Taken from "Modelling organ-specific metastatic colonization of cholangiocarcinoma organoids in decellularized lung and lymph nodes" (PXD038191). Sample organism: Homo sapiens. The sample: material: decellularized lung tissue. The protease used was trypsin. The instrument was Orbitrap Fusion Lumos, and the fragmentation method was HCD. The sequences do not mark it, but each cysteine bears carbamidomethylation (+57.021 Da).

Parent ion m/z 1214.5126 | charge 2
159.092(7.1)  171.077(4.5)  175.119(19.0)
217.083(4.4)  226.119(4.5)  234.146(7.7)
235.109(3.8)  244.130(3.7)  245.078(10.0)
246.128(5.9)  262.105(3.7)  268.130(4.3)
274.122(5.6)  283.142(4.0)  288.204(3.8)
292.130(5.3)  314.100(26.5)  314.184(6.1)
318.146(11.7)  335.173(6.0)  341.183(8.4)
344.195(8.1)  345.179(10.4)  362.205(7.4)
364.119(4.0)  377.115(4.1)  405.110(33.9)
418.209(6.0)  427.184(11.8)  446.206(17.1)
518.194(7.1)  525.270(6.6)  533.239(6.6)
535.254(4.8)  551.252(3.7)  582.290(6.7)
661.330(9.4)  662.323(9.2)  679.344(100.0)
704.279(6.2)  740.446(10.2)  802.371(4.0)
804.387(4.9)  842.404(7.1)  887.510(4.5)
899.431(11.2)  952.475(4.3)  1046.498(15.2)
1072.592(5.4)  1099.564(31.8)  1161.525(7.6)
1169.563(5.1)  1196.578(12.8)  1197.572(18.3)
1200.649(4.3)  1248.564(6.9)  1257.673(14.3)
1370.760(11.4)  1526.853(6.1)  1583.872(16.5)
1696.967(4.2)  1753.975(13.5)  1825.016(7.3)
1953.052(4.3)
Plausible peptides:
1. N[Deamidated]ECLWTDM[Oxidation]LSN[Deamidated]FGYPGYQSK [0.98]
Chemical formula: C107H150N24O37S2
Precursor error: +2.9 ppm
Intensity explained: 53%
Bond coverage: 14 of 19
From protein: Metalloproteinase inhibitor 3 (TIMP3, P35625)
Taxon: Homo sapiens
Neutral mass: 2427.011 Da
Order taken from the database: N1-E2, T6-L9, S19-K20
Peaks accounted for:
159.092	immonium W
217.083	a2
234.146	y2
245.078	b2
246.128	int CL-CO
274.122	int CL
292.130	int YQ
318.146	int GYP
344.195	y3-H2O
345.179	y3-NH3
362.205	y3
364.119	int TDM[Oxidation]
377.115	a3
405.110	b3
446.206	int PGYQ
518.194	b4
525.270	y4
533.239	int PGYQS
582.290	y5
661.330	y6-H2O
662.323	y6-NH3
679.344	y6
704.279	b5
842.404	y7
899.431	y8
1046.498	y9
1161.525	y10
1248.564	y11